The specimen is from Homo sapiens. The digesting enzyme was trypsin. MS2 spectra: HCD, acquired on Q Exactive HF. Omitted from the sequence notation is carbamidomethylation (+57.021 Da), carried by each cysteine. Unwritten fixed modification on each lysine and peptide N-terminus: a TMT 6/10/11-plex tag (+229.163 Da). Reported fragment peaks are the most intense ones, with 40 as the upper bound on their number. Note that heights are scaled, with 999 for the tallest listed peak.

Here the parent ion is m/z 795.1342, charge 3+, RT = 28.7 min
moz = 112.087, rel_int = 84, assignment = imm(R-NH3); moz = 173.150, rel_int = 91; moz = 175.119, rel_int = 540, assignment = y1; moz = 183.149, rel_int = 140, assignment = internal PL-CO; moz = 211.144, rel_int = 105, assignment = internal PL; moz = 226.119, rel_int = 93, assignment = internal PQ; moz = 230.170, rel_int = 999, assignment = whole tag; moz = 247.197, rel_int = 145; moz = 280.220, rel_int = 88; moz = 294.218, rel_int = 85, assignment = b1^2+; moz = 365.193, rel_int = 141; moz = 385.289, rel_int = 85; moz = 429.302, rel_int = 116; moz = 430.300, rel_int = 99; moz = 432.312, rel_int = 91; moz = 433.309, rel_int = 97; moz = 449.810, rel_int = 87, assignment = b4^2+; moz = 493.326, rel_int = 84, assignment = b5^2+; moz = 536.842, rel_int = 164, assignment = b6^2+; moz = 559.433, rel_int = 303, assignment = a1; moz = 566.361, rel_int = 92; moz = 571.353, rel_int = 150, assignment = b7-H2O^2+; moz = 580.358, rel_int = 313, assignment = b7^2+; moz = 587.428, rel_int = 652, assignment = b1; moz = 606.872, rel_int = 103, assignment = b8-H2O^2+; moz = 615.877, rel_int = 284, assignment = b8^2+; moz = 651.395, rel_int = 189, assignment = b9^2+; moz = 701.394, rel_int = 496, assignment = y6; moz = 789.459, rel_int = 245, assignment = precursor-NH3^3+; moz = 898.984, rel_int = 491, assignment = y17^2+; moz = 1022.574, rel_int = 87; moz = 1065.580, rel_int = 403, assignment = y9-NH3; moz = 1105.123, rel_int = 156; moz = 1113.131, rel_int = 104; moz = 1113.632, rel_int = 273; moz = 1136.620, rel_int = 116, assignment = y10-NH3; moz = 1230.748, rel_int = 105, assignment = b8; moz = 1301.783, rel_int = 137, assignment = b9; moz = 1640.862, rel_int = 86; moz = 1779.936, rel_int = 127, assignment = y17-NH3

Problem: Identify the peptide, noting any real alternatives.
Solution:
  KPLTSSSAAPQRPISTQR	99%

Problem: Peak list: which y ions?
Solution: y1, y6 and y17.

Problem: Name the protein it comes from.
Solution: Microtubule-associated protein RP/EB family member 1 (MAPRE1, Q15691), residues 151 to 168.

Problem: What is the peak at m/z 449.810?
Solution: The ion at m/z 449.810 is b4^2+, corresponding to the first 4 residues (KPLT), charge 2+.